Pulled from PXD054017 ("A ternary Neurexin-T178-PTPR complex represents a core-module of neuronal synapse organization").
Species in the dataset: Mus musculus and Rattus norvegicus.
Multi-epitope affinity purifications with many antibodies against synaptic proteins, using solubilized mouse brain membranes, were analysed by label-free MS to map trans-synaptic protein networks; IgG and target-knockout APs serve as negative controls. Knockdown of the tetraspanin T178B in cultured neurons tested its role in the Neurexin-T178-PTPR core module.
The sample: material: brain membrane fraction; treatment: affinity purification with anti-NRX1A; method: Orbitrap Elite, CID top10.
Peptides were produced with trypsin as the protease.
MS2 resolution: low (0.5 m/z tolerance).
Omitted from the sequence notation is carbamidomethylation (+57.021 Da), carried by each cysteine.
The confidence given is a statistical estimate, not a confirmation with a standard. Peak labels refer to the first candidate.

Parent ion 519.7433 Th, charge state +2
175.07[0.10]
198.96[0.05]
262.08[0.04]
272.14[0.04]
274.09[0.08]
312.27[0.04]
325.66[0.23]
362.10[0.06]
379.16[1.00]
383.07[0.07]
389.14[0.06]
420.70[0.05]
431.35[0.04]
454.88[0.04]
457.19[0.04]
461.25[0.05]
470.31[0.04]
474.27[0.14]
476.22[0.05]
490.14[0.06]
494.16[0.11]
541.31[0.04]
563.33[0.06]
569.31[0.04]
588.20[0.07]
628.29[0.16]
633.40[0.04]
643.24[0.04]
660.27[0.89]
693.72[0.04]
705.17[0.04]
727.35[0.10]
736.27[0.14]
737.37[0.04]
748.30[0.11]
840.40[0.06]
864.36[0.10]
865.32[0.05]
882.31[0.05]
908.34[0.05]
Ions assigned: 175.07: y1, 274.09: b2, 325.66: y5^2, 362.10: y3-NH3, 379.16: y3, 389.14: b3, 476.22: y4-H2O, 494.16: y4, 643.24: b5-NH3, 660.27: b5, 748.30: y6-NH3, 864.36: b7, 865.32: b7 13C, 908.34: y7-NH3
Leading candidate: LCDRDFGR 99%
Mods: only the fixed ones
Theoretical neutral mass: 1037.4713 Da
Precursor mass error: +0.8 ppm
Bonds covered: 5 of 7
Measured neutral mass: 1037.472 Da